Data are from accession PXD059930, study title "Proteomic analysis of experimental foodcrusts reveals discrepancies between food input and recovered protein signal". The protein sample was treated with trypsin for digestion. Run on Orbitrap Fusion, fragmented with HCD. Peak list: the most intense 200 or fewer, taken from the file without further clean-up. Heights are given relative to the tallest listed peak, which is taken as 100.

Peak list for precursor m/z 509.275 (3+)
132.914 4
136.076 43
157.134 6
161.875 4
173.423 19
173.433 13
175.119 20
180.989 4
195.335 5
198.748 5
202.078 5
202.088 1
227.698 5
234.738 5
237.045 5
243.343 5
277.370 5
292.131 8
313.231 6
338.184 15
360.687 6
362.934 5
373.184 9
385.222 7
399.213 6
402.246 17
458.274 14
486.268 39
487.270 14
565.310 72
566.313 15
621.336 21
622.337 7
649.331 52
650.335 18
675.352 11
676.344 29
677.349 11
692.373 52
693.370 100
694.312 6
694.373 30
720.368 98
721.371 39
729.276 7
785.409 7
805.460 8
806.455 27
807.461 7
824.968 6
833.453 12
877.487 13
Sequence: RESIYAIQYNIR, 99%
PTMs: none | Elemental formula: C68H108N20O20 | Theoretical neutral mass: 1524.8049 Da | Intensity explained: 79% | Bonds covered: 8 of 11 | Measured neutral mass: 1524.803 Da | Order not shown by the fragments: R1-S3, N10-I11
Matched peaks: imm(Y) 136.076, y1+ 175.119, int(QY) 292.131, b6++ 360.687, b3+ 373.184, y3-NH3+ 385.222, y3+ 402.246, a4+ 458.274, b4+ 486.268, b4+ isotope 487.270, y4+ 565.310, y4+ isotope 566.313, a5+ 621.336, a5+ isotope 622.337, b5+ 649.331, b5+ isotope 650.335, a6+ 692.373, y5+ 693.370, y5+ isotope 694.373, b6+ 720.368, b6+ isotope 721.371, a7+ 805.460, y6+ 806.455, y6+ isotope 807.461, b7+ 833.453, y7+ 877.487